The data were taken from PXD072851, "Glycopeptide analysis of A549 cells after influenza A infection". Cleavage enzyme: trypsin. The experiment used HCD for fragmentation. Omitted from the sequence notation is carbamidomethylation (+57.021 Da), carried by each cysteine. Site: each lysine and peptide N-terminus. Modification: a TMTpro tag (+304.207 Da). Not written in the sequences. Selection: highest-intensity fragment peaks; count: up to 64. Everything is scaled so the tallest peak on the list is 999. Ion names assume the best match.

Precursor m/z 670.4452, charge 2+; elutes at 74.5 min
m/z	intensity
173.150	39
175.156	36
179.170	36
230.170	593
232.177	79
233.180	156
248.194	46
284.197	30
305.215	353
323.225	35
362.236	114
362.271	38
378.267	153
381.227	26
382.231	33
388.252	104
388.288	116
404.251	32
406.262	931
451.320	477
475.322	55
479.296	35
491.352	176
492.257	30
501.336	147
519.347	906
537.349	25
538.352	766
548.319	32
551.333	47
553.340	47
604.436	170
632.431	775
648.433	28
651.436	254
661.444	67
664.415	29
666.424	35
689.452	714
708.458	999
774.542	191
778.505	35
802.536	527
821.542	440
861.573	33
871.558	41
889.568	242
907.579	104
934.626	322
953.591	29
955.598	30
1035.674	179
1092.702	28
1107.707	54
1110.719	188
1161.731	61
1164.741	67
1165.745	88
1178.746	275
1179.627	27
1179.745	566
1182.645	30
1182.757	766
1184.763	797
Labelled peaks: 708.458 y(4) | 406.262 b(1) | 519.347 b(2) | 632.431 b(3) | 538.352 y(2) | 689.452 b(4) | 802.536 b(5) | 451.320 y(1) | 821.542 y(5) | 305.215 whole tag | 934.626 y(6) | 651.436 y(3) | 889.568 b(6) | 774.542 a(5) | 491.352 a(2) | 604.436 a(3) | 378.267 a(1) | 501.336 b(2)-H2O | 661.444 precursor-H2O^2+ | 871.558 b(6)-H2O | 861.573 a(6) | 284.197 int LLG
Assignment: TLLGISK - tentative or TLLGLSK - tentative
I/L variants: identical fragment masses.